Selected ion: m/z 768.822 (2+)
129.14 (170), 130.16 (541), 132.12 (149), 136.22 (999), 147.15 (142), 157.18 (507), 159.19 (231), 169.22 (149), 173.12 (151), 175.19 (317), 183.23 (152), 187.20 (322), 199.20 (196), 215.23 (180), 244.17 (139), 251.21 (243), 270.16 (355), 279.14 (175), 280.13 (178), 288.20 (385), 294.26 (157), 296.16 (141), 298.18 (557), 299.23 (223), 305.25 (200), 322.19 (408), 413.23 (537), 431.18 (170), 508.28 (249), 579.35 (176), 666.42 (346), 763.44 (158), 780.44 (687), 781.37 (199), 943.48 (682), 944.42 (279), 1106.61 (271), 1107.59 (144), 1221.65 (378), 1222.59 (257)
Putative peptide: EWDYYNSAGEFR
Confidence: very high
PTMs: none; Theoretical neutral mass: 1535.6317 Da; Explained intensity: 68%; Bonds covered: 9 of 11; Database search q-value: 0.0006; From protein: Dolichyl-diphosphooligosaccharide--protein glycosyltransferase subunit STT3A (409265, A0A7M7R3G4); Location: 617-628; Species: Apis mellifera; Termini: one end was not made by the enzyme; Residues whose order the peaks leave open: E1-W2, G9-E10
Ions assigned: y_1 +R (175.19); y_2 +F (322.19); y_4 +GE (508.28); y_5 +A (579.35); y_6 +S (666.42); y_7 +N (780.44); y_8 +Y (943.48); y_9 +Y (1106.61); y_10 +D (1221.65); b_3 +EWD (431.18); y_1-H2O (157.18); y_2-NH3 (305.25); y_7-NH3 (763.44); b_2-H2O (298.18); b_3-H2O (413.23); a_2 (288.20); imm Y (136.22); imm W (159.19); y_7 iso1 (781.37); y_8 iso1 (944.42); y_9 iso1 (1107.59); y_10 iso1 (1222.59)

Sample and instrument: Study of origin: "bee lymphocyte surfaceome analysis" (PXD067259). Sample origin: Apis mellifera. Sample conditions: material: hemocytes; extract: cell-surface tryptic shaving peptides. Proteins were cut into peptides with trypsin. How were the spectra acquired? On Orbitrap Exploris 240, using HCD. Expect fragment mass errors of up to 0.5 m/z.